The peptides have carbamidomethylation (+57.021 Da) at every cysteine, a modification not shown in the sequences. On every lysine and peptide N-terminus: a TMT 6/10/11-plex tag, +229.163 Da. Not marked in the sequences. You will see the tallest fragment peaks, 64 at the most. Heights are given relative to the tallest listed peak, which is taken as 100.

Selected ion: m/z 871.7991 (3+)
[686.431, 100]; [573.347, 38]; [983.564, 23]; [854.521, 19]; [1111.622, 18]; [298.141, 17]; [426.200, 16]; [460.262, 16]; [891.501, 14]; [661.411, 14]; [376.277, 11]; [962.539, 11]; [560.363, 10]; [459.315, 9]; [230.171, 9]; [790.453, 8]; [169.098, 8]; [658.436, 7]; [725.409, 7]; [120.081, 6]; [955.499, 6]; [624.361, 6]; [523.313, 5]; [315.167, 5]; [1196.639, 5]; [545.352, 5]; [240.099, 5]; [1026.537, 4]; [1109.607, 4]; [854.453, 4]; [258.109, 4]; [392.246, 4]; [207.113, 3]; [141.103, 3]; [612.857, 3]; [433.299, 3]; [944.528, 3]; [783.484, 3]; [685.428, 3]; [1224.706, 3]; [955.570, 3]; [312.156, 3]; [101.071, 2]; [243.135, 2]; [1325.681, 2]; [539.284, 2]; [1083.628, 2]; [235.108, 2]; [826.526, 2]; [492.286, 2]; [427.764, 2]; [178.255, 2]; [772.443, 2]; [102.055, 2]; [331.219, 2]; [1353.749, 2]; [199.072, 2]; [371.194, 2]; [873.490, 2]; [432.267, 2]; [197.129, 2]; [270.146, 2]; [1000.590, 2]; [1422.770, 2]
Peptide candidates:
  TELLPAEQLESFATETTM[+15.9949]K (very strong, 99%)
Mods: oxidation on M18
Chemical formula: C109[13C]8H191N23[15N]2O39S
Theoretical neutral mass: 2612.3661 Da
Error: +3.6 ppm
Explained intensity: 92%
Protein: CoA-substrate-specific enzyme activase (Dhaf_2933, B8FYN3)
Protein positions: 586-604
Precursor neutral mass: 2612.375 Da
Peak identities:
  101.071 imm(Q)
  102.055 imm(E)
  120.081 imm(F)
  141.103 internal-PA-CO
  169.098 internal-PA
  207.113 internal-SF-CO
  230.171 whole tag
  235.108 internal-SF
  240.099 internal-EQ-H2O
  243.135 internal-EL
  258.109 internal-EQ
  298.141 internal-PAE
  331.219 b1
  371.194 internal-EQL
  376.277 y1
  426.200 internal-PAEQ
  432.267 a2
  459.315 y2-CH4SO
  460.262 b2
  523.313 y2
  539.284 internal-PAEQL
  545.352 a3
  560.363 y3-CH4SO
  573.347 b3
  624.361 y3
  658.436 a4
  661.411 y4-CH4SO
  686.431 b4
  725.409 y4
  783.484 b5
  790.453 y5-CH4SO
  826.526 a6
  854.453 y5
  854.521 b6
  891.501 y6-CH4SO
  955.499 y6
  955.570 a7
  962.539 y7-CH4SO
  983.564 b7
  1026.537 y7
  1083.628 a8
  1109.607 y8-CH4SO
  1111.622 b8
  1196.639 y9-CH4SO
  1224.706 b9
  1325.681 y10-CH4SO
  1353.749 b10
  1422.770 b11-H2O

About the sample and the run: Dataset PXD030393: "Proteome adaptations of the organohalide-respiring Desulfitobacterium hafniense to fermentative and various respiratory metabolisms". Sample: Desulfitobacterium hafniense DCB-2. Conditions of this sample: strain: DCB-2; material: cells; extract: OFF-Gel peptide fraction; fraction: 01. Digest: trypsin. Instrument: Orbitrap Fusion Lumos; fragmentation: HCD.